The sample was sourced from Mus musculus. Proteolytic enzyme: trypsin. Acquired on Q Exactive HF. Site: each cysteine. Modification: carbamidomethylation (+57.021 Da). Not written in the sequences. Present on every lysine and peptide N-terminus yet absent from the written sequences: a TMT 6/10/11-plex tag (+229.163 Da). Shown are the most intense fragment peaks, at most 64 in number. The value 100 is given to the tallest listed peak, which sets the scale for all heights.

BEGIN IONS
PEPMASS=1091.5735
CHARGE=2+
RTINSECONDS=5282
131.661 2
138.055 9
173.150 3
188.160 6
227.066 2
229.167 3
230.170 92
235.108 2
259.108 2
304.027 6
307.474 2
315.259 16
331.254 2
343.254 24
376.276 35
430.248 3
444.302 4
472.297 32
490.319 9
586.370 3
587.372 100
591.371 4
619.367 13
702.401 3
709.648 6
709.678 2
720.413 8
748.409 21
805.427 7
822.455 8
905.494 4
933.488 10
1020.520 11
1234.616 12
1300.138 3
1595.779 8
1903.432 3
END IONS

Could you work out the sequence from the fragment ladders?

The precursor sits at m/z 1091.5735 with charge 2+, so the neutral mass is 2181.132 Da.

In the y series, reading runs from the C-terminus and begins at water plus a proton (19.018):
y1 376.276: +357.258 = K(+229.16)
y2 490.319: +114.043 = N
y3 587.372: +97.053 = P
y4 702.401: +115.029 = D
Intact peptide (MH+) less the final y ion: 1479.74 = a gap of unknown composition

b series, reading in from the N-terminus, initial value a proton (1.007):
b1 343.254: +342.247 = L/I with the terminal +229.16
b2 472.297: +129.043 = E
b3 619.367: +147.070 = F
b4 748.409: +129.042 = E
b5 805.427: +57.018 = G
b6 933.488: +128.061 = Q
b7 1020.520: +87.032 = S
b9 1234.616: +214.096 = tentatively D + V, order unknown
b? 1595.779: +361.163 = a gap of unknown composition
What is left from the last b ion to MH+ less water: 568.35 = a gap of unknown composition

Between the cleavages of b 1234.616 and y 702.401, by the precursor mass: 246.13 = tentatively F + V, order unknown

Reading, N- to C-terminus: LEFEGQS(214.096 Da)(246.13 Da)DPNK (unresolved stretches are given as masses). Mass does not tell L from I, so L stands for either.

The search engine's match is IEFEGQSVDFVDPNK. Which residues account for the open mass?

- VD: calculated 214.095, observed 214.096
- FV: calculated 246.137, observed 246.13
Whole peptide: calculated 2181.136 Da, measured 2181.132.

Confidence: almost certain, 99%
Annotated peaks: 230.170 is tag ion; 315.259 is a1; 343.254 is b1; 376.276 is y1; 444.302 is a2; 472.297 is b2; 490.319 is y2; 587.372 is y3; 591.371 is a3; 619.367 is b3; 702.401 is y4; 720.413 is a4; 748.409 is b4; 805.427 is b5; 905.494 is a6; 933.488 is b6; 1020.520 is b7; 1234.616 is b9; 1595.779 is b12